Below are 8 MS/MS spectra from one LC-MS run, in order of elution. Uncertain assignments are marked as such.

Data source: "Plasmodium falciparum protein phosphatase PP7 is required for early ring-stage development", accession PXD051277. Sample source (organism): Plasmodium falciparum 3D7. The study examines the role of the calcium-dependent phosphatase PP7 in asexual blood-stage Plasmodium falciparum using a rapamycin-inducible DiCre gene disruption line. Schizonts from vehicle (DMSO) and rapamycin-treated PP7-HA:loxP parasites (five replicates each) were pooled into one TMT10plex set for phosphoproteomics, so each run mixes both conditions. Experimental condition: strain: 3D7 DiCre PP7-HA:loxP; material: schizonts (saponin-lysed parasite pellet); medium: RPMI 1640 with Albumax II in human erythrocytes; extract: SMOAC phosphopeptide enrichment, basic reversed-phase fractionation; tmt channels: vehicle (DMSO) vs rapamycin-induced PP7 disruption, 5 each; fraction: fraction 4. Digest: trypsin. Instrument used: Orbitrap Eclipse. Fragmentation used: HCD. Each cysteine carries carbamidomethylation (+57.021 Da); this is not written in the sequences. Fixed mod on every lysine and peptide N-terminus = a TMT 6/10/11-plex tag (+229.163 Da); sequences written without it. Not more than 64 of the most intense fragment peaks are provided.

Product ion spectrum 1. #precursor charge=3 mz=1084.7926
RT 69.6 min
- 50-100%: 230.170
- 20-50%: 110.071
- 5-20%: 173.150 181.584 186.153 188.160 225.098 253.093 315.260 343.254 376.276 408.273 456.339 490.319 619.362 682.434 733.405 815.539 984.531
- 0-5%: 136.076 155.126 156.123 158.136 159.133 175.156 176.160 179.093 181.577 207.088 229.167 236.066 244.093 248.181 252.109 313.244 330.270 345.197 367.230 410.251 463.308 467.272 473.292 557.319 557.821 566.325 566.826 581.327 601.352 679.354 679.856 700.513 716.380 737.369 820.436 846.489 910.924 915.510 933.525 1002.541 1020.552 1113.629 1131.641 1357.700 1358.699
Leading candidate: IKDS(ph)NDEDDS(ph)Y(ph)DHSSINENK
Confidence: 0.60
Other possibilities: IKDS(ph)NDEDDSY(ph)DHS(ph)SINENK, 0.10; IKDS(ph)NDEDDSY(ph)DHSS(ph)INENK, 0.10; IKDS(ph)NDEDDS(ph)YDHS(ph)SINENK, 0.10; something unlisted, 0.10
Positional isomers that this scan does not fully resolve.
Protein's organism: Plasmodium falciparum
Ion assignments under the best match: 110.071 is immonium H; 136.076 is immonium Y; 230.170 is intact tag; 315.260 is a1; 343.254 is b1; 376.276 is y1; 408.273 is b3^2; 473.292 is y2-17; 490.319 is y2; 557.319 is b6-98^2; 557.821 is b6-98^2+i; 601.352 is y3-18; 619.362 is y3; 679.354 is b8-98^2; 679.856 is b8-98^2+i; 700.513 is b2; 716.380 is y4-17; 733.405 is y4; 815.539 is b3; 846.489 is y5; 915.510 is y6-18; 933.525 is y6; 1002.541 is y7-18; 1020.552 is y7; 1113.629 is b6-98; 1357.700 is b8-98; 1358.699 is b8-98+i

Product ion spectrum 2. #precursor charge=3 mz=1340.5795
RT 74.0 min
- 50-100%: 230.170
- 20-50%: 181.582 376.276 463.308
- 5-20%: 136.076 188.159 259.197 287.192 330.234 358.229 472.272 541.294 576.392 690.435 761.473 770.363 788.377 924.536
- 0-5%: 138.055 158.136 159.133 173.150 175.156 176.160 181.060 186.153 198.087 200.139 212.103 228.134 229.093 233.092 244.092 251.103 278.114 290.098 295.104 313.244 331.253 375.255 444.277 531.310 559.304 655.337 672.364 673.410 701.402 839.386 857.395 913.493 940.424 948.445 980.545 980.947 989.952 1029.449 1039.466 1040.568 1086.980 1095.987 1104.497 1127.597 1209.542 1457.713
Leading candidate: GANSNDS(ph)QRNYNFSEM(ox)NNINES(ph)SDYANLSK at M+2
Confidence: 0.15
Other possibilities: GANSNDS(ph)QRNYNFSEM(ox)NNINESS(ph)DYANLSK at M+2, 0.15; GANSNDSQRNYNFSEM(ox)NNINES(ph)S(ph)DYANLSK at M+2, 0.10; GANSNDSQRNY(ph)NFSEM(ox)NNINESS(ph)DYANLSK at M+2, 0.10; something unlisted, 0.50
Positional isomers that this scan does not fully resolve.
Ion assignments under the best match: 136.076 is immonium Y; 200.139 is int. NI-28; 228.134 is int. NI; 229.093 is int. NN; 230.170 is intact tag; 244.092 is int. NE; 259.197 is a1; 278.114 is int. NY; 287.192 is b1; 330.234 is a2; 358.229 is b2; 376.276 is y1; 444.277 is a3; 463.308 is y2; 472.272 is b3; 531.310 is a4; 541.294 is b4-18; 559.304 is b4; 576.392 is y3; 655.337 is b5-18; 673.410 is y4-17; 690.435 is y4; 761.473 is y5; 770.363 is b6-18; 788.377 is b6; 857.395 is b7-98; 924.536 is y6

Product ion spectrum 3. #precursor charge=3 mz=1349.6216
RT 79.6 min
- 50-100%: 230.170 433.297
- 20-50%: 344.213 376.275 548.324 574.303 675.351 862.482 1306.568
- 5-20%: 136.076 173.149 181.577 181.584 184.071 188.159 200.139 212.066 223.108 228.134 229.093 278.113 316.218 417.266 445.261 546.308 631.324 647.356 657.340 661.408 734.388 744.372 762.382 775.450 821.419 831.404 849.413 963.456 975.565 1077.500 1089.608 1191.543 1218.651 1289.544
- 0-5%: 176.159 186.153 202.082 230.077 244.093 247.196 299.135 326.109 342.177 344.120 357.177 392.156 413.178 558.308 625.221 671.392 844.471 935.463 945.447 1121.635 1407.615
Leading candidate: NTETSSNNNDTPSNNNDTSSYNNIENISNIDGK at M+1
Confidence: 0.85
Other possibilities: something unlisted, 0.15
Modifications: only the fixed ones
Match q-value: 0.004
Protein's organism: Plasmodium falciparum
Ion assignments: 136.076 is immonium Y; 184.071 is int. SN-18; 200.139 is int. NI-28; 202.082 is int. SN; 228.134 is int. NI; 229.093 is int. NN; 230.077 is int. ND; 230.170 is intact tag; 244.093 is int. EN; 278.113 is int. YN; 299.135 is int. PSN; 316.218 is a1; 342.177 is int. NNI; 344.120 is int. NND; 344.213 is b1; 357.177 is int. NIE; 376.275 is y1; 392.156 is int. YNN; 413.178 is int. PSNN; 417.266 is a2; 433.297 is y2; 445.261 is b2; 546.308 is a3; 548.324 is y3; 574.303 is b3; 647.356 is a4; 657.340 is b4-18; 661.408 is y4; 675.351 is b4; 734.388 is a5; 744.372 is b5-18; 762.382 is b5; 775.450 is y5; 821.419 is a6; 831.404 is b6-18; 844.471 is y6-18; 849.413 is b6; 862.482 is y6; 935.463 is a7; 945.447 is b7-18; 963.456 is b7; 975.565 is y7; 1077.500 is b8; 1089.608 is y8; 1191.543 is b9; 1218.651 is y9; 1289.544 is b10-17; 1306.568 is b10; 1407.615 is b11

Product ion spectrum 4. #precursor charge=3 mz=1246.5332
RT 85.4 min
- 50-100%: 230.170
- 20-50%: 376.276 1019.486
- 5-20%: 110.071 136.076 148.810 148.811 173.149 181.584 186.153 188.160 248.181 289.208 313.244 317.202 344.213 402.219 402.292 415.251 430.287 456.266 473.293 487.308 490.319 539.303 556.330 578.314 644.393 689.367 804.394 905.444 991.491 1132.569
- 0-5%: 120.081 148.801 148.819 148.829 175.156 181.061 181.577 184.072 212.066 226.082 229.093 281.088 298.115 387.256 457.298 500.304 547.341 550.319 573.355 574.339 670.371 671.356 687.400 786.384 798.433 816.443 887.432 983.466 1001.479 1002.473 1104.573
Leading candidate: SIGSDDTNILS(ph)AQNSNNNFS(ph)CNNENM(ox)NK at M+1
Confidence: 0.35
Other possibilities: SIGSDDTNILSAQNS(ph)NNNFS(ph)CNNENM(ox)NK at M+1, 0.25; SIGSDDTNILS(ph)AQNS(ph)NNNFSCNNENM(ox)NK at M+1, 0.20; something unlisted, 0.20
Positional isomers that this scan does not fully resolve.
Protein's organism: Plasmodium falciparum
Ion assignments under the best match: 120.081 is immonium F; 230.170 is intact tag; 289.208 is a1; 317.202 is b1; 376.276 is y1; 402.292 is a2; 430.287 is b2; 473.293 is y2-17; 487.308 is b3; 490.319 is y2; 556.330 is b4-18; 573.355 is y3-64; 574.339 is b4; 671.356 is b5-18; 687.400 is y4-64; 689.367 is b5; 786.384 is b6-18; 804.394 is b6; 816.443 is y5-64; 887.432 is b7-18; 905.444 is b7; 991.491 is a8; 1001.479 is b8-18; 1019.486 is b8; 1104.573 is a9; 1132.569 is b9

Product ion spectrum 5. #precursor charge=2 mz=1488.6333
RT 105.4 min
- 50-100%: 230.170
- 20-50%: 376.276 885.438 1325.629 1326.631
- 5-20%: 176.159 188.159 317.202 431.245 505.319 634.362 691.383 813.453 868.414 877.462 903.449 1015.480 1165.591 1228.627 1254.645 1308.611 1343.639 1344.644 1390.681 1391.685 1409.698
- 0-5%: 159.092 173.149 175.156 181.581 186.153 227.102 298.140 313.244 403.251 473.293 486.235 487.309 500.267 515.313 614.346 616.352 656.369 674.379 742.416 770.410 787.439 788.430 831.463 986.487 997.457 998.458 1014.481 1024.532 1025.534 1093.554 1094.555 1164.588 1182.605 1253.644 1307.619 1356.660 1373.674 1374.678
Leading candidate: SNS(ph)RNDEM(ox)LDPEAS(ph)FWGEEK at M+1
Confidence: 0.98
Modifications: phosphorylation on S3, oxidation on M8 and phosphorylation on S14
Protein's organism: Plasmodium falciparum
Ion assignments: 159.092 is immonium W; 230.170 is intact tag; 298.140 is int. PEA; 317.202 is b1; 376.276 is y1; 403.251 is a2; 431.245 is b2; 487.309 is y2-18; 500.267 is b3-98; 505.319 is y2; 616.352 is y3-18; 634.362 is y3; 656.369 is b4-98; 691.383 is y4; 770.410 is b5-98; 877.462 is y5; 885.438 is b6-98; 1014.481 is b7-98; 1015.480 is b7-98+i; 1024.532 is y6; 1025.534 is y6+i; 1093.554 is y7-98; 1094.555 is y7-98+i; 1164.588 is y8-98; 1165.591 is y8-98+i; 1390.681 is y10-98; 1391.685 is y10-98+i

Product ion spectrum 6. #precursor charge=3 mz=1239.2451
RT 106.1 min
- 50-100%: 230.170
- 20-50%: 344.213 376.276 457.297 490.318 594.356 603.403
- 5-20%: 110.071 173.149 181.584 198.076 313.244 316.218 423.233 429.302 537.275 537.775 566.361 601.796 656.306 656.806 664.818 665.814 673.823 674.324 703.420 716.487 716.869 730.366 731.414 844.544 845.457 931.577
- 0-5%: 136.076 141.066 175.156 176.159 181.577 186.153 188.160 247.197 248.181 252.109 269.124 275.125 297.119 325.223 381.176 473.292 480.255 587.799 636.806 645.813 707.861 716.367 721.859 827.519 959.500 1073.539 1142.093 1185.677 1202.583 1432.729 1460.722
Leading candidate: NIHHNNNESGLVLS(ph)AQES(ph)VNS(ph)ASQIINK
Confidence: 0.75
Other possibilities: something unlisted, 0.25
Ion assignments: 110.071 is immonium H; 230.170 is intact tag; 252.109 is int. HN; 275.125 is int. HH; 316.218 is a1; 344.213 is b1; 376.276 is y1; 423.233 is b5^2; 429.302 is a2; 457.297 is b2; 473.292 is y2-17; 480.255 is b6^2; 490.318 is y2; 537.275 is b7^2; 537.775 is b7^2+i; 566.361 is a3; 594.356 is b3; 601.796 is b8^2; 603.403 is y3; 664.818 is b10-18^2; 673.823 is b10^2; 674.324 is b10^2+i; 703.420 is a4; 716.487 is y4; 721.859 is b11-17^2; 730.366 is b11^2; 731.414 is b4; 827.519 is y5-17; 844.544 is y5; 845.457 is b5; 931.577 is y6; 959.500 is b6; 1073.539 is b7; 1185.677 is y9-98; 1202.583 is b8

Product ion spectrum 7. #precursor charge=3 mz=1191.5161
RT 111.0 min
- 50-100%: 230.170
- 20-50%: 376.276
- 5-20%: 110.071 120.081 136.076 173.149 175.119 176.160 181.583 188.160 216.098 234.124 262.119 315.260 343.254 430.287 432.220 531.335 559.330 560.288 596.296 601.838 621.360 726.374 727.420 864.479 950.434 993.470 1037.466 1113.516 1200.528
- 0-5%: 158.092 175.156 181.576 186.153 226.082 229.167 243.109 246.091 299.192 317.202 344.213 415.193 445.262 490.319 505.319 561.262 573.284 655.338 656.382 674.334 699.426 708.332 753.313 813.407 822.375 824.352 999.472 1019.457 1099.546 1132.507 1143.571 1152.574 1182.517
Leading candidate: LSEPAHEES(ph)IYFTYRS(ph)VT(ph)PCDMNK
Confidence: 0.25
Other possibilities: LSEPAHEES(ph)IYFT(ph)YRSVT(ph)PCDMNK, 0.15; LSEPAHEES(ph)IYFTY(ph)RSVT(ph)PCDMNK, 0.10; LSEPAHEES(ph)IY(ph)FTYRSVT(ph)PCDMNK, 0.10; something unlisted, 0.40
Positional isomers that this scan does not fully resolve.
Ion assignments under the best match: 110.071 is immonium H; 120.081 is immonium F; 136.076 is immonium Y; 230.170 is intact tag; 315.260 is a1; 343.254 is b1; 376.276 is y1; 430.287 is b2; 490.319 is y2; 531.335 is a3; 559.330 is b3; 596.296 is b9-98^2; 621.360 is y3; 656.382 is b4; 699.426 is a5; 727.420 is b5; 864.479 is b6; 993.470 is y6

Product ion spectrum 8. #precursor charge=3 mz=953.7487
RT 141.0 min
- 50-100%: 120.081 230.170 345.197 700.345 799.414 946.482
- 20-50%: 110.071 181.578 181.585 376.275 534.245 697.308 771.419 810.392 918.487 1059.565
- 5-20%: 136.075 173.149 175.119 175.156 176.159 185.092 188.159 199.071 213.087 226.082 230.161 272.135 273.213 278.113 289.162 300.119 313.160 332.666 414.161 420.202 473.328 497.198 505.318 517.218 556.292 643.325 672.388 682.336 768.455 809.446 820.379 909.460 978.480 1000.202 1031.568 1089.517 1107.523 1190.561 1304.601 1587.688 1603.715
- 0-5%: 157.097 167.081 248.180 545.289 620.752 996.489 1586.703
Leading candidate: DPNSGVFLPS(ph)DNTES(ph)VIYNMNR at M+1
Confidence: 0.50
Other possibilities: DPNSGVFLPSDNT(ph)ES(ph)VIYNMNR at M+1, 0.35; DPNSGVFLPS(ph)DNT(ph)ESVIYNMNR at M+1, 0.10
Positional isomers that this scan does not fully resolve.
Protein's organism: Plasmodium falciparum
Ion assignments under the best match: 120.081 is immonium F; 136.075 is immonium Y; 157.097 is int. GV; 175.119 is y1; 230.170 is intact tag; 272.135 is y2-17; 278.113 is int. YN; 289.162 is y2; 345.197 is b1; 420.202 is y3; 517.218 is y4-17; 534.245 is y4; 556.292 is b3; 643.325 is b4; 682.336 is b5-18; 697.308 is y5; 700.345 is b5; 771.419 is a6; 799.414 is b6; 810.392 is y6; 909.460 is y7; 918.487 is a7; 946.482 is b7; 978.480 is y8-98; 1031.568 is a8; 1059.565 is b8; 1107.523 is y9-98